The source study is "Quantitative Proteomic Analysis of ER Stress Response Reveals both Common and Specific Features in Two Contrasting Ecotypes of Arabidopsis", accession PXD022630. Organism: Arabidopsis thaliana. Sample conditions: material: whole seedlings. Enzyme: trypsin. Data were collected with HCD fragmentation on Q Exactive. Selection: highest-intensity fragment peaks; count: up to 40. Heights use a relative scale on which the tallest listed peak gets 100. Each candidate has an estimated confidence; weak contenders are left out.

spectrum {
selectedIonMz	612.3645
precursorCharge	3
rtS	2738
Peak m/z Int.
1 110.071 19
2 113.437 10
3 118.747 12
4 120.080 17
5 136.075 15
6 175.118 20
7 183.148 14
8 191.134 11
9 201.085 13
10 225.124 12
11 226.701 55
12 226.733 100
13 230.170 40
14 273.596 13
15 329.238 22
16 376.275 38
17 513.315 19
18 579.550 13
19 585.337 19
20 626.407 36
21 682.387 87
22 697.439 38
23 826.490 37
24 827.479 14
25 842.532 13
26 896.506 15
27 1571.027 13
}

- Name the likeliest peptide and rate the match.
  #1 (tmt)-VPSLAELTLPPAELR: confident, 99%

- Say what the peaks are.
  y1: 175.118
y5: 585.337
y6: 682.387
y8: 896.506
b1: 329.238
b3: 513.315
b4: 626.407
b5: 697.439
b6: 826.490
int(AE): 201.085
cleaved tag: 230.170

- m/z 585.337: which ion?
  Ion y5 is the peak at m/z 585.337: the last 5 residues (PAELR), charge 1+.

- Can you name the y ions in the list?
  y1, y5, y6 and y8.